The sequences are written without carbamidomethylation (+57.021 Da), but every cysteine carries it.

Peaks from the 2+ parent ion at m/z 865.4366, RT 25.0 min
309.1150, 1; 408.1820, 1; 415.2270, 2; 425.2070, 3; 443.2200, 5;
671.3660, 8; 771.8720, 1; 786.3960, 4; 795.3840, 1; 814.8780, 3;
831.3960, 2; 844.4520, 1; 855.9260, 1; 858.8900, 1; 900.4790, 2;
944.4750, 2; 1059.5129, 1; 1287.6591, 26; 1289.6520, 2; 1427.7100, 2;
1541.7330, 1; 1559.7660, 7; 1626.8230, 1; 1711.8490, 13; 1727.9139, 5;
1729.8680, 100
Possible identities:
1. VANGTPYQLDPAQVEK [strong, 90%]
Chemical formula: C76H120N20O26
Matched intensity: 83%
Bonds covered: 5 of 15
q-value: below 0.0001
Source protein: Ribosomal protein L1 (PDIGIT_LOCUS4276, A0A9W4U7M7)
Position in protein: 26-41
Labelled peaks: a5 415.2270 | b5-H2O 425.2070 | b5 443.2200 | y6 671.3660 | y14-NH3 2+ 771.8720 | y7 786.3960 | b8 831.3960 | b9 944.4750 | b10 1059.5129 | y11 1287.6591 | y13-H2O 1427.7100 | y14-H2O 1541.7330 | y14 1559.7660 | parent 1729.8680

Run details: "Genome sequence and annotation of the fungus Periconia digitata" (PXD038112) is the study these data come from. Taxonomy: Periconia digitata. Conditions of this sample: strain: Y3 (CNCM I-4278); material: mycelium. The proteins were cleaved with trypsin. Note that the instrument was timsTOF Pro.